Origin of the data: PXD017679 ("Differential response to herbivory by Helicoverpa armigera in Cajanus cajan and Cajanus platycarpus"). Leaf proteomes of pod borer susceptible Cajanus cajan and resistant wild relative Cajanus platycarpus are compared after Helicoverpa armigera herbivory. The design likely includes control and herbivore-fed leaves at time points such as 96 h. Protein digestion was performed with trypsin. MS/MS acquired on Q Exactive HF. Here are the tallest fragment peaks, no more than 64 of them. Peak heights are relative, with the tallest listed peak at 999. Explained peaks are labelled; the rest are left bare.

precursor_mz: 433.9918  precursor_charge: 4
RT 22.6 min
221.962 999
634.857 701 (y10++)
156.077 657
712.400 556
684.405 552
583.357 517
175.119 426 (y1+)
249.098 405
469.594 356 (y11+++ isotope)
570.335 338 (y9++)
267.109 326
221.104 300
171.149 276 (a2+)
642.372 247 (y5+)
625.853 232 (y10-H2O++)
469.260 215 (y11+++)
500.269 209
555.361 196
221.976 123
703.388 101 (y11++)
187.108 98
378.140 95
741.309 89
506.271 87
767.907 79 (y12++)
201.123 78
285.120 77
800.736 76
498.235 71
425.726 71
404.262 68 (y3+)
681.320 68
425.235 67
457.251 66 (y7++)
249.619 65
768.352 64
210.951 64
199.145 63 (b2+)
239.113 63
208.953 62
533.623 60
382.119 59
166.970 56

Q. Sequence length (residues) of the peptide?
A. 14 residues in total.

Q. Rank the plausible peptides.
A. VVEHEIIRDHTTKR
Probability: 0.99